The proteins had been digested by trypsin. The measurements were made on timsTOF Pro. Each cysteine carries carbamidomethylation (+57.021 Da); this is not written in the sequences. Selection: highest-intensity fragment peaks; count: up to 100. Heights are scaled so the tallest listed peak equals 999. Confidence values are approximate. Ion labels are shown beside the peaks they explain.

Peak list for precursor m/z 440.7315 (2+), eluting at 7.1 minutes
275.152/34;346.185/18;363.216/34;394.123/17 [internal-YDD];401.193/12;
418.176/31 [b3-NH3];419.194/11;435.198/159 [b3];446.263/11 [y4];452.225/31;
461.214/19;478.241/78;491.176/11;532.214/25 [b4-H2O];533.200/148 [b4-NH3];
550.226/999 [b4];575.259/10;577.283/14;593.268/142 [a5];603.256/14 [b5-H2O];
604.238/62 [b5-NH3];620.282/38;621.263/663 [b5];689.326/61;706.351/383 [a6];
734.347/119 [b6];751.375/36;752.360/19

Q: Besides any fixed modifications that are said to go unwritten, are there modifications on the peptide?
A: Nope.

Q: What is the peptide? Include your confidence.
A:
1. RYDDAIK [95%]

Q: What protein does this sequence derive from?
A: Glycogen [starch] synthase (EDS130_LOCUS7501, A0A813WA29, Adineta ricciae), residues 996 to 1002 (other genes whose proteins hold it: 7).